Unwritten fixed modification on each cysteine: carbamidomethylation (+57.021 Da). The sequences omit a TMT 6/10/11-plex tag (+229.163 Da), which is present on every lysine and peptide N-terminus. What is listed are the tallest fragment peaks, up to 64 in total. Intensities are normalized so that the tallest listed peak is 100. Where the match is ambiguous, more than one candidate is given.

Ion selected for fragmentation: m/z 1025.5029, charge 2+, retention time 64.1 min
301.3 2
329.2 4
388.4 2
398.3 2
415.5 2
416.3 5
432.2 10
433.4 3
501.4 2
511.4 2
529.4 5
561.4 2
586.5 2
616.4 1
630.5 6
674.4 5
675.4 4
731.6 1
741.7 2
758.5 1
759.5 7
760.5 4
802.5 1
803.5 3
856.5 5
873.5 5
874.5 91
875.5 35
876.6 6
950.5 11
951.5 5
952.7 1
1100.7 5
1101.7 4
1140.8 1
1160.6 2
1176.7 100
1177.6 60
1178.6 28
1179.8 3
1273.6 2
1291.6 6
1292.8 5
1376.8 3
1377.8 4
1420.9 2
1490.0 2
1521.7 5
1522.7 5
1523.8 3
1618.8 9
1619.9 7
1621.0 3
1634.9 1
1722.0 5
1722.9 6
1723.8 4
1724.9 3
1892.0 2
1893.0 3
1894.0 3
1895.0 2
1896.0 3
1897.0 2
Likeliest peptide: VSLTEDPEFELEPCR, 0.99
Theoretical neutral mass: 2048.9928 Da
Explained intensity: 79%
Bonds covered: 11 of 14
Precursor neutral mass: 2048.991 Da
Order not fixed by the main ion series: P7-E8, P13-R15
Explained peaks:
mz,ion
1176.7,y9
874.5,b6
1177.6,y9 iso1
875.5,b6 iso1
950.5,y7
432.2,y3
1618.8,b12
759.5,b5
1619.9,b12 iso1
1291.6,y10
630.5,b4
529.4,b3
1522.7,y12 iso1
674.4,y5
1100.7,b8
416.3,b2
1521.7,y12
856.5,b6-H2O
951.5,y7 iso1
1292.8,y10 iso1
760.5,b5 iso1
329.2,b1
1101.7,b8 iso1
1377.8,b10 iso1
1376.8,b10
803.5,y6
511.4,b3-H2O
301.3,a1
501.4,a3
561.4,y4
1273.6,y10-H2O
388.4,a2

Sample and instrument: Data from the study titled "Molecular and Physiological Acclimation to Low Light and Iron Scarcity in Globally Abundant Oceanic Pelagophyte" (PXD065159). Species: Pelagomonas calceolata. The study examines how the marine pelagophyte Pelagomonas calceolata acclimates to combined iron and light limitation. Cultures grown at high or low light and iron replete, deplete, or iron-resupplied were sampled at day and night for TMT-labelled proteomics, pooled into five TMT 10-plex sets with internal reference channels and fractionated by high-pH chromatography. Recorded for this sample: strain: CCMP1756; material: cells; medium: Aquil synthetic seawater; mixed conditions: iron replete, deplete and resupply at high and low light, day and night, plus pooled reference; fraction: 10. Cleaved with trypsin. The peptide ions were fragmented by CID; the mass spectrometer was LTQ Orbitrap Velos. Fragment m/z values are accurate only to about 0.5.